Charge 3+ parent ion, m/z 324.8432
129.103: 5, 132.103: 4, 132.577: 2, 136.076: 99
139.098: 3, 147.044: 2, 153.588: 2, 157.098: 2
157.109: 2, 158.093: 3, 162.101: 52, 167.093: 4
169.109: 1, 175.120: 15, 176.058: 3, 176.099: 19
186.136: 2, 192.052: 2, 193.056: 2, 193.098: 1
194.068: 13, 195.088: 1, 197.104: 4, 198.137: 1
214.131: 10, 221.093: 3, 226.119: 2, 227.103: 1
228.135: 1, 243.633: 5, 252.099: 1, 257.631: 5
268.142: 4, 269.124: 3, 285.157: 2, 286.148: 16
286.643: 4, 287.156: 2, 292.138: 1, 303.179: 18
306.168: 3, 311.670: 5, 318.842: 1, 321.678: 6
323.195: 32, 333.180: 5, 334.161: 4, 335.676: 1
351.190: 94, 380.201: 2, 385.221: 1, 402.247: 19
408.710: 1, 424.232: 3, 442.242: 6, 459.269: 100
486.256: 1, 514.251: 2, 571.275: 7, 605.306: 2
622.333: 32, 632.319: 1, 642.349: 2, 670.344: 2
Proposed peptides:
- RGHYGVQR 99%
Calculated mass: 971.5049 Da | Intensity explained: 81% | Source protein: Insulin-like growth factor-binding protein 7 (IGFBP7, Q16270) | Protein positions: 198-205 | Organism: Homo sapiens | Measured neutral mass: 971.508 Da | Order taken from the database: none
Marked peaks:
129.103: 5 (int GV-CO), 132.103: 4 (unassigned), 132.577: 2 (unassigned), 136.076: 99 (immonium Y)
139.098: 3 (unassigned), 147.044: 2 (unassigned), 153.588: 2 (unassigned), 157.098: 2 (int GV)
157.109: 2 (y1-H2O+), 158.093: 3 (y1-NH3+), 162.101: 52 (unassigned), 167.093: 4 (b3-H2O++)
169.109: 1 (unassigned), 175.120: 15 (y1+), 176.058: 3 (unassigned), 176.099: 19 (b3++)
186.136: 2 (a2+), 192.052: 2 (unassigned), 193.056: 2 (unassigned), 193.098: 1 (int YG-CO)
194.068: 13 (unassigned), 195.088: 1 (int GH), 197.104: 4 (b2-NH3+), 198.137: 1 (unassigned)
214.131: 10 (b2+), 221.093: 3 (int YG), 226.119: 2 (unassigned), 227.103: 1 (unassigned)
228.135: 1 (int VQ), 243.633: 5 (unassigned), 252.099: 1 (unassigned), 257.631: 5 (b4++)
268.142: 4 (unassigned), 269.124: 3 (unassigned), 285.157: 2 (int GVQ), 286.148: 16 (y2-NH3+)
286.643: 4 (unassigned), 287.156: 2 (unassigned), 292.138: 1 (unassigned), 303.179: 18 (y2+)
306.168: 3 (unassigned), 311.670: 5 (y5++), 318.842: 1 (prec-H2O+++), 321.678: 6 (unassigned)
323.195: 32 (a3+), 333.180: 5 (b3-H2O+), 334.161: 4 (b3-NH3+), 335.676: 1 (b6++)
351.190: 94 (b3+), 380.201: 2 (y6++), 385.221: 1 (y3-NH3+), 402.247: 19 (y3+)
408.710: 1 (y7++), 424.232: 3 (unassigned), 442.242: 6 (y4-NH3+), 459.269: 100 (y4+)
486.256: 1 (a4+), 514.251: 2 (b4+), 571.275: 7 (b5+), 605.306: 2 (y5-NH3+)
622.333: 32 (y5+), 632.319: 1 (unassigned), 642.349: 2 (a6+), 670.344: 2 (b6+)

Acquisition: The sample material stems from Homo sapiens. Sample conditions: strain: MDA-MB-231 bone tropic 1833 subclone; material: conditioned medium (secretome); treatment: hypoxia (1% oxygen); time: 24 h; medium: serum-free DMEM; method: label-free. Cleaved with trypsin. Ion dissociation was performed by HCD.